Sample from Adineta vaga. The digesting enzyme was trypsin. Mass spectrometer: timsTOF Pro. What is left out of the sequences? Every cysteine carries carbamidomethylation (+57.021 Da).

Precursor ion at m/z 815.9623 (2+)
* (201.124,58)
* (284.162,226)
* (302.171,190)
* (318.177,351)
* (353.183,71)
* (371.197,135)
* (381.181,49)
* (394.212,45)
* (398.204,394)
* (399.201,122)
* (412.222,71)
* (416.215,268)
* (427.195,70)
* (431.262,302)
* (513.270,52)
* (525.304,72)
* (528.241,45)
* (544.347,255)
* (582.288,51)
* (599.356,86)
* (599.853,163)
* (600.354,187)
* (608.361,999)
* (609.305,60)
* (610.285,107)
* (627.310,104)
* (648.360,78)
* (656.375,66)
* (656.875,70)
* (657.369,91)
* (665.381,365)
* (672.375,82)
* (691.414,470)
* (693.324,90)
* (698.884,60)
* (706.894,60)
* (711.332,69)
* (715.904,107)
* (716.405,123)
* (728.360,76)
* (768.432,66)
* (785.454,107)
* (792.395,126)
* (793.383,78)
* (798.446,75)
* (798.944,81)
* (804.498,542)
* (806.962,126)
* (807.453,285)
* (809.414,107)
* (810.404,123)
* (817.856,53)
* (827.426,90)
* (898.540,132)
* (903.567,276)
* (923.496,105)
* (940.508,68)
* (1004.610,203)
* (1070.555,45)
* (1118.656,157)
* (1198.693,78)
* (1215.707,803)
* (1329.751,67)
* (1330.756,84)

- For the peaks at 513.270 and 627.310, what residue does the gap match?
  gap=114.040; residue=asparagine (N); residue mass=114.043

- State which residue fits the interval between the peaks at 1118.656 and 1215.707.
  The spacing of 97.051 matches proline (P), whose residue mass is 97.053.

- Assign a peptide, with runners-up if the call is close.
  SLTNPNTVIFLIGNK
Match confidence: 0.99

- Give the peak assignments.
  318.177 -> y3 +GNK, 431.262 -> y4 +I, 544.347 -> y5 +L, 691.414 -> y6 +F, 804.498 -> y7 +I, 903.567 -> y8 +V, 1004.610 -> y9 +T, 1118.656 -> y10 +N, 1215.707 -> y11 +P, 608.361 -> y11^2, 1329.751 -> y12 +N, 665.381 -> y12^2, 715.904 -> y13^2 +T, 201.124 -> b2 +SL, 302.171 -> b3 +T, 416.215 -> b4 +N, 513.270 -> b5 +P, 627.310 -> b6 +N, 728.360 -> b7 +T, 827.426 -> b8 +V, 940.508 -> b9 +I, 1198.693 -> y11-NH3, 599.356 -> y11-H2O^2, 656.375 -> y12-H2O^2, 706.894 -> y13-H2O^2, 284.162 -> b3-H2O, 398.204 -> b4-H2O, 609.305 -> b6-H2O, 610.285 -> b6-NH3, 711.332 -> b7-NH3, 809.414 -> b8-H2O, 810.404 -> b8-NH3, 1070.555 -> b10-NH3, 806.962 -> precursor-H2O^2, 807.453 -> precursor-NH3^2, 412.222 -> PNTV internal, 427.195 -> TNPN internal, 525.304 -> PNTVI internal, 672.375 -> PNTVIF internal, 656.875 -> y12-H2O^2+i, 716.405 -> y13^2+i, 1330.756 -> y12+i

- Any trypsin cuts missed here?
  No missed cleavages.